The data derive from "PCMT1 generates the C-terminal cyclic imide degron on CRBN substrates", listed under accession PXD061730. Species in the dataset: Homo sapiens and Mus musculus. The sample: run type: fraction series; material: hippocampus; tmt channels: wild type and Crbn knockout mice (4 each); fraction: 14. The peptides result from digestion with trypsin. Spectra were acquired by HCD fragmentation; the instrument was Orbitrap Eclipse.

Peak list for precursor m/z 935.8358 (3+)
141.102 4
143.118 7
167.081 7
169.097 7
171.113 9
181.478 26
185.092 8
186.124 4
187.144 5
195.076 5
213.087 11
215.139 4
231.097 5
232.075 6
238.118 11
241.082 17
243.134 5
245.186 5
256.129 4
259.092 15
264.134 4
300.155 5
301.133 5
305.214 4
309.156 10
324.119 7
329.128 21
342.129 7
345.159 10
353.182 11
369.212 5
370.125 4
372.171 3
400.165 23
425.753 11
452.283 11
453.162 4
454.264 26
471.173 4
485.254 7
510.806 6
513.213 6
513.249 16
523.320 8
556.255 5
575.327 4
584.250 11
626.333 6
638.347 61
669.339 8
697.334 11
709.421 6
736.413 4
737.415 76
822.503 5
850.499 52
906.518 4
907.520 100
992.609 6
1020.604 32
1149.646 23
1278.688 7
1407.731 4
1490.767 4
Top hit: (tmtpro)-FADVLGLEEETLGSVPSPAC(cam)ALLL, probability 90%
PTMs: a TMTpro tag on the N-terminus and carbamidomethylation on C20 | Chemical formula: C120[13C]7H206N26[15N]2O40S | Theoretical neutral mass: 2804.4842 Da | From protein: Ubiquitin carboxyl-terminal hydrolase isozyme L1 (Uchl1, Q9R0P9) | Taxon: Mus musculus | Measured neutral mass: 2804.486 Da | Order taken from the database: T11-L22
Peak annotations:
| m/z | ion |
|---|---|
| 245.186 | y2+ |
| 452.283 | b1+ |
| 523.320 | b2+ |
| 638.347 | b3+ |
| 737.415 | b4+ |
| 850.499 | b5+ |
| 907.520 | b6+ |
| 1020.604 | b7+ |
| 1149.646 | b8+ |
| 1278.688 | b9+ |
| 1407.731 | b10+ |
| 1490.767 | b11-H2O+ |
| 709.421 | a4+ |
| 822.503 | a5+ |
| 992.609 | a7+ |
| 141.102 | internal-PA-CO |
| 143.118 | internal-LG-CO |
| 167.081 | internal-PS-H2O |
| 169.097 | internal-PA |
| 171.113 | internal-LG |
| 185.092 | internal-PS |
| 187.144 | internal-TL-CO |
| 213.087 | internal-ET-H2O |
| 215.139 | internal-TL |
| 231.097 | internal-ET |
| 232.075 | internal-AC(cam) |
| 238.118 | internal-SPA-H2O |
| 241.082 | internal-EE-H2O |
| 243.134 | internal-LE |
| 256.129 | internal-SPA |
| 259.092 | internal-EE |
| 300.155 | internal-GLE |
| 329.128 | internal-PAC(cam) |
| 345.159 | internal-C(cam)AL |
| 353.182 | internal-PSPA |
| 400.165 | internal-PAC(cam)A |
| 513.213 | internal-PSPAC(cam) |
| 513.249 | internal-PAC(cam)AL |
| 584.250 | internal-PSPAC(cam)A |
| 626.333 | internal-PAC(cam)ALL |
| 305.214 | tag ion |